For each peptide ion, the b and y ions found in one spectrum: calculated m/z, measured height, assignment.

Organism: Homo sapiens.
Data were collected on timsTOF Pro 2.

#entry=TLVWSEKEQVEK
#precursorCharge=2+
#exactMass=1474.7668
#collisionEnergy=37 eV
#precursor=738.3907
ion at 276.155, 100.00 <y2> | ion at 503.282, 98.29 <y4> | ion at 500.287, 77.59 <b4> | ion at 760.420, 75.88 <y6> |
ion at 632.325, 74.12 <y5> | ion at 976.495, 74.12 <y8> | ion at 1101.557, 60.35 <b9> | ion at 889.463, 46.56 <y7> |
ion at 1162.574, 44.82 <y9> | ion at 844.456, 39.65 <b7> | ion at 1261.642, 22.41 <y10> | ion at 215.139, 18.97 <b2> |
ion at 314.207, 17.24 <b3>

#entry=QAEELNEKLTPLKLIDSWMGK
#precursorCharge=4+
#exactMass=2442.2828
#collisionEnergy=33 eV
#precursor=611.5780
ion at 539.292, 100.00 <y9^2+> | ion at 335.175, 97.17 <y3> | ion at 644.360, 87.30 <y11^2+> | ion at 608.286, 74.66 <y5> |
ion at 723.313, 70.41 <y6> | ion at 521.254, 49.29 <y4> | ion at 815.473, 46.48 <y14^2+> | ion at 595.834, 42.26 <y10^2+> |
ion at 1287.713, 42.26 <y11> | ion at 937.016, 36.62 <y16^2+> | ion at 836.397, 35.21 <y7> | ion at 949.481, 35.21 <y8> |
ion at 694.884, 28.17 <y12^2+> | ion at 471.730, 15.49 <b8^2+> | ion at 627.322, 14.09 <b11^2+> | ion at 1058.080, 14.09 <y18^2+> |
ion at 1077.576, 14.09 <y9>

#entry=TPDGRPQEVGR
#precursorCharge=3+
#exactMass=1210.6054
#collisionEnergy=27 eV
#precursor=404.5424
ion at 507.260, 100.00 <y9^2+> | ion at 555.786, 81.25 <y10^2+> | ion at 588.310, 75.00 <y5> | ion at 449.746, 70.85 <y8^2+> |
ion at 421.236, 68.75 <y7^2+> | ion at 685.363, 59.38 <y6> | ion at 343.185, 58.35 <y6^2+> | ion at 460.251, 38.55 <y4> |
ion at 331.209, 32.30 <y3>

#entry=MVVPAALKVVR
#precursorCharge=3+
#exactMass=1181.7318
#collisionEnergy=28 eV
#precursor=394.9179
ion at 756.509, 100.00 <y7> | ion at 685.472, 96.09 <y6> | ion at 343.240, 68.75 <y6^2+> | ion at 501.351, 61.72 <y4> |
ion at 853.562, 60.16 <y8> | ion at 427.285, 43.75 <y8^2+> | ion at 373.256, 36.72 <y3> | ion at 614.435, 33.59 <y5> |
ion at 378.758, 18.75 <y7^2+> | ion at 231.116, 17.19 <b2> | ion at 274.187, 8.59 <y2>

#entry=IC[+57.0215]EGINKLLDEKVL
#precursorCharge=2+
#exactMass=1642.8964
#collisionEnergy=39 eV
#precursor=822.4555
ion at 488.308, 100.00 <y4> | ion at 460.186, 51.07 <b4> | ion at 403.165, 32.84 <b3> | ion at 1156.603, 25.54 <b10> |
ion at 573.270, 24.08 <b5> | ion at 1413.741, 23.35 <b12> | ion at 274.122, 22.63 <b2> | ion at 815.408, 20.43 <b7> |
ion at 359.265, 18.25 <y3> | ion at 829.503, 18.25 <y7> | ion at 1071.641, 16.78 <y9> | ion at 928.492, 15.33 <b8> |
ion at 957.598, 9.49 <y8> | ion at 1241.746, 8.76 <y11> | ion at 603.335, 8.03 <y5> | ion at 1041.576, 7.30 <b9> |
ion at 1285.646, 7.30 <b11>

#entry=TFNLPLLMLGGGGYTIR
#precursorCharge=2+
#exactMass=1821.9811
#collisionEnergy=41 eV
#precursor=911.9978
ion at 363.166, 100.00 <b3> | ion at 1347.745, 68.02 <y13> | ion at 723.378, 44.95 <y7> | ion at 476.250, 36.84 <b4> |
ion at 930.512, 34.81 <b8> | ion at 249.123, 34.01 <b2> | ion at 1024.524, 29.96 <y10> | ion at 780.400, 27.93 <y8> |
ion at 686.387, 19.84 <b6> | ion at 573.303, 15.78 <b5> | ion at 389.251, 15.38 <y3> | ion at 1137.609, 15.38 <y11> |
ion at 893.484, 13.35 <y9> | ion at 552.314, 12.15 <y4> | ion at 799.471, 12.15 <b7> | ion at 666.357, 9.72 <y6> |
ion at 1574.872, 8.91 <y15> | ion at 609.336, 4.05 <y5> | ion at 1043.596, 4.05 <b9> | ion at 1157.639, 4.05 <b11> |
ion at 1250.693, 4.05 <y12> | ion at 1460.829, 4.05 <y14>

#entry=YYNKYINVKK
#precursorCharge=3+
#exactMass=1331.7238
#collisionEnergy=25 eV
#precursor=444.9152
ion at 441.177, 100.00 <b3> | ion at 503.806, 92.04 <y8^2+> | ion at 601.403, 58.74 <y5> | ion at 569.272, 57.13 <b4> |
ion at 446.784, 44.43 <y7^2+> | ion at 585.338, 42.85 <y9^2+> | ion at 764.466, 33.33 <y6> | ion at 275.208, 22.22 <y2> |
ion at 488.319, 19.04 <y4> | ion at 892.561, 15.87 <y7>

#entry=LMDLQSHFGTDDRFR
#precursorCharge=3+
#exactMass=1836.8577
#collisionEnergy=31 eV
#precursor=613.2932
ion at 239.648, 100.00 <y3^2+> | ion at 862.894, 95.51 <y14^2+> | ion at 486.734, 92.53 <b8^2+> | ion at 297.161, 86.57 <y4^2+> |
ion at 619.289, 70.17 <y10^2+> | ion at 797.374, 70.17 <y13^2+> | ion at 478.288, 65.67 <y3> | ion at 360.159, 64.16 <b3> |
ion at 683.318, 59.72 <y11^2+> | ion at 739.860, 58.20 <y12^2+> | ion at 832.380, 58.20 <b14^2+> | ion at 507.244, 49.24 <y8^2+> |
ion at 322.187, 43.29 <y2> | ion at 825.392, 38.79 <b7> | ion at 866.411, 38.79 <y7> | ion at 473.243, 37.30 <b4> |
ion at 575.773, 35.82 <y9^2+> | ion at 593.315, 35.82 <y4> | ion at 708.342, 16.42 <y5> | ion at 245.132, 14.93 <b2>

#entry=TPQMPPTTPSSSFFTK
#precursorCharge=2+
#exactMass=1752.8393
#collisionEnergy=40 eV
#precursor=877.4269
ion at 1296.647, 100.00 <y12> | ion at 458.207, 80.91 <b4> | ion at 1001.494, 41.41 <y9> | ion at 327.166, 35.67 <b3> |
ion at 395.229, 30.57 <y3> | ion at 1199.594, 28.03 <y11> | ion at 555.260, 21.66 <b5> | ion at 1427.688, 20.39 <y13> |
ion at 951.460, 19.75 <b9> | ion at 652.312, 19.10 <b6> | ion at 248.160, 17.20 <y2> | ion at 854.408, 15.92 <b8> |
ion at 1212.557, 15.28 <b12> | ion at 803.393, 14.65 <y7> | ion at 900.446, 14.65 <y8> | ion at 629.329, 13.38 <y5> |
ion at 1102.542, 12.74 <y10>